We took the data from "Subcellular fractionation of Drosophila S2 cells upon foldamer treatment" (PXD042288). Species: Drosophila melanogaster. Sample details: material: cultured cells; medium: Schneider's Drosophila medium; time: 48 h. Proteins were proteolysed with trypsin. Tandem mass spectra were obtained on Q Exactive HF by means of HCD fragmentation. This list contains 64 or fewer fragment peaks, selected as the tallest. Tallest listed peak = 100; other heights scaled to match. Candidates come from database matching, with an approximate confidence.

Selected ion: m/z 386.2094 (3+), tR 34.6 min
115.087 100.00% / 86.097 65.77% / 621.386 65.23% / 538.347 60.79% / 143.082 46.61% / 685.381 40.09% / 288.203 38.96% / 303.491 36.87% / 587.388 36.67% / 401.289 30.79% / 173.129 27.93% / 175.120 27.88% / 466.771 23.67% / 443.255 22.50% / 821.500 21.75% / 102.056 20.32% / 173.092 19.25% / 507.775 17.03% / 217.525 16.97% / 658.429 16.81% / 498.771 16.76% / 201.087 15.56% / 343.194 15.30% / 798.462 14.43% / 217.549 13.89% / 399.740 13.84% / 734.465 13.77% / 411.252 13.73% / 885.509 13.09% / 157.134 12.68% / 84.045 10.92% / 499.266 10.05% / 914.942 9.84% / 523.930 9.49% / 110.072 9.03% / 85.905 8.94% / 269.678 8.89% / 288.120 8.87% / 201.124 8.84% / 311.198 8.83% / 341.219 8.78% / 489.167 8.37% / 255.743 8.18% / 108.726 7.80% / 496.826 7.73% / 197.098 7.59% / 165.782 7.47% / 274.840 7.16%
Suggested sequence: AAESIM(+15.99)HILR
ID confidence: 99%
Close rivals: -
Chemical formula: C49H85N15O15S
Calculated mass: 1155.6070 Da
Precursor mass error: -0.6 ppm
Explained intensity: 75%
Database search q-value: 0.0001
Source protein: UDP-glucose 6-dehydrogenase (sgl, O02373)
Location: 132-141
Protein's organism: Drosophila melanogaster
Order not fixed by the main ion series: none
Peak annotations:
115.087 100.00% [a2] / 86.097 65.77% [immonium L/I] / 621.386 65.23% [y5-64] / 538.347 60.79% [y4] / 143.082 46.61% [b2] / 685.381 40.09% [y5] / 288.203 38.96% [y2] / 303.491 36.87% [n/a] / 587.388 36.67% [n/a] / 401.289 30.79% [y3] / 173.129 27.93% [internal SI-28] / 175.120 27.88% [y1] / 466.771 23.67% [n/a] / 443.255 22.50% [y7(2+)] / 821.500 21.75% [y7-64] / 102.056 20.32% [immonium E] / 173.092 19.25% [internal AE-28] / 507.775 17.03% [y8(2+)] / 217.525 16.97% [n/a] / 658.429 16.81% [n/a] / 498.771 16.76% [y8-18(2+)] / 201.087 15.56% [internal AE] / 343.194 15.30% [y5(2+)] / 798.462 14.43% [y6] / 217.549 13.89% [n/a] / 399.740 13.84% [y6(2+)] / 734.465 13.77% [n/a] / 411.252 13.73% [y7-64(2+)] / 885.509 13.09% [y7] / 157.134 12.68% [n/a] / 84.045 10.92% [immonium E-18] / 499.266 10.05% [y8-17(2+)] / 914.942 9.84% [n/a] / 523.930 9.49% [n/a] / 110.072 9.03% [immonium H] / 85.905 8.94% [n/a] / 269.678 8.89% [y4(2+)] / 288.120 8.87% [internal AES] / 201.124 8.84% [internal SI] / 311.198 8.83% [y5-64(2+)] / 341.219 8.78% [n/a] / 489.167 8.37% [n/a] / 255.743 8.18% [n/a] / 108.726 7.80% [n/a] / 496.826 7.73% [n/a] / 197.098 7.59% [n/a] / 165.782 7.47% [n/a] / 274.840 7.16% [n/a]